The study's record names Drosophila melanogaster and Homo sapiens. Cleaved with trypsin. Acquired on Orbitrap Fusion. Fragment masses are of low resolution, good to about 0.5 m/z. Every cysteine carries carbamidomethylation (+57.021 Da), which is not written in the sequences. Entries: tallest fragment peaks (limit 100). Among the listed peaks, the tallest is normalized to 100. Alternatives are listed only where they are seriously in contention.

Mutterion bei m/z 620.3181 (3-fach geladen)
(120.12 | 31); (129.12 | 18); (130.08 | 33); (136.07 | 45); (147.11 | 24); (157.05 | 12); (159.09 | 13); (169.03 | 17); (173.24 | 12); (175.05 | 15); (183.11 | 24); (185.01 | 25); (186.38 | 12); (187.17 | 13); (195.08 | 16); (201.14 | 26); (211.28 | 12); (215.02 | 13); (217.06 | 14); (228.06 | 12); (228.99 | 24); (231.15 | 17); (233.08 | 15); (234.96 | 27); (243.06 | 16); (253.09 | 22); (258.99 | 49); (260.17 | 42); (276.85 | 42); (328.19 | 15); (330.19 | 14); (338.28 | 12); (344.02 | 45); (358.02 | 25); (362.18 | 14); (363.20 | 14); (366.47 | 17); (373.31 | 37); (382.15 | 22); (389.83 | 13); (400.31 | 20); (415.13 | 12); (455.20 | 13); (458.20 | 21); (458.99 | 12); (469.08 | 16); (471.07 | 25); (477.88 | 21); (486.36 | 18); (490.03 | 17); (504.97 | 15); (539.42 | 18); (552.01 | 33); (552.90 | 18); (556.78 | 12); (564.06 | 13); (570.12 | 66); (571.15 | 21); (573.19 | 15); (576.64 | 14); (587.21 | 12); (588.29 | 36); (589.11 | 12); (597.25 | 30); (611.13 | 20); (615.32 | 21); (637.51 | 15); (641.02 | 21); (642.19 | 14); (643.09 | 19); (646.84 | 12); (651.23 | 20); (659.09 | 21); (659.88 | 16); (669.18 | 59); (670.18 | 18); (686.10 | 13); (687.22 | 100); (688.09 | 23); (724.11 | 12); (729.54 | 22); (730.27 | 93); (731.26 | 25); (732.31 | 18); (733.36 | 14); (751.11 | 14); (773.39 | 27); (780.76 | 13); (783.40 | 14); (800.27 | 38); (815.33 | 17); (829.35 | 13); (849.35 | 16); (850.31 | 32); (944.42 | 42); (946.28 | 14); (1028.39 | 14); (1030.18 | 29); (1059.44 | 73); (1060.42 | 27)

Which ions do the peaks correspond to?
147.11 y1 +K, 373.31 y3 +LL, 486.36 y4 +L, 615.32 y5 +E, 829.35 y7 +VD, 944.42 y8 +D, 1059.44 y9 +D, 253.09 b2 +HD, 588.29 b5 +FST, 344.02 b6^2 +V, 458.20 b8^2 +LD, 570.12 b5-H2O, 669.18 b6-H2O, 687.22 b6 or b12^2, 730.27 y6 or y13^2, 800.27 b7 or b14^2, 120.12 imm(F), 571.15 b5-H2O 13C, 589.11 b5 13C, 670.18 b6-H2O 13C, 1060.42 y9 13C

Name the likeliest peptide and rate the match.
1. HDFSTVLDDVDELLLK	0.99